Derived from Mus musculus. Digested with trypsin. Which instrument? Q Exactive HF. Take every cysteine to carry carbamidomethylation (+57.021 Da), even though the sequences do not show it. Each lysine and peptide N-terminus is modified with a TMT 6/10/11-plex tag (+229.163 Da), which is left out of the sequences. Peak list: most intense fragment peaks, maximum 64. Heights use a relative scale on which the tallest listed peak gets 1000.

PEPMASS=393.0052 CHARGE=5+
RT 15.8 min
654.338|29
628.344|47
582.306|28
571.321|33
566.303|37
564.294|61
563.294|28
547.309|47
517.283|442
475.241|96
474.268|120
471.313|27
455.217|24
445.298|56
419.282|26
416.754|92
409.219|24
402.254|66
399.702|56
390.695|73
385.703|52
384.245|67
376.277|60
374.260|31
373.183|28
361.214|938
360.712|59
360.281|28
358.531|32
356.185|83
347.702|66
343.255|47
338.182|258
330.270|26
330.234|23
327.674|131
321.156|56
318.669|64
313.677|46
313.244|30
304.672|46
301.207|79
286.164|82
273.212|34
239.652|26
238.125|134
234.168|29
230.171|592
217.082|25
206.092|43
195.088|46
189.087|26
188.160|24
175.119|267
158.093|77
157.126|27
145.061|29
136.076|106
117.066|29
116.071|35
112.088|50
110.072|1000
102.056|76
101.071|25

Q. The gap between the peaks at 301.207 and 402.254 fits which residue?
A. With a residue mass of 101.048, threonine (T) matches the gap of 101.047.

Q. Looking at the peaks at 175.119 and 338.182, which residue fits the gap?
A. Gap: 163.063 | Match: tyrosine (Y) | Residue mass: 163.063

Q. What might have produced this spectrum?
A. ATDHGSESDKHYR (firm, 99%)

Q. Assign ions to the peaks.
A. 102.056 = immonium E | 110.072 = immonium H | 112.088 = immonium R-NH3 | 117.066 = internal-GS-CO | 136.076 = immonium Y | 145.061 = internal-GS | 158.093 = y(1)-NH3 | 175.119 = y(1) | 189.087 = internal-TD-CO | 195.088 = internal-HG | 217.082 = internal-TD | 230.171 = cleaved tag | 238.125 = y(3) 2+ | 273.212 = a(1) | 301.207 = b(1) | 318.669 = b(4)-H2O 2+ | 321.156 = y(2)-NH3 | 327.674 = b(4) 2+ | 338.182 = y(2) | 356.185 = b(5) 2+ | 374.260 = a(2) | 384.245 = b(2)-H2O | 390.695 = b(6)-H2O 2+ | 399.702 = b(6) 2+ | 402.254 = b(2) | 416.754 = y(4) 2+ | 455.217 = b(7)-H2O 2+ | 474.268 = y(5) 2+ | 475.241 = y(3) | 517.283 = b(3) | 582.306 = y(7) 2+ | 654.338 = b(4)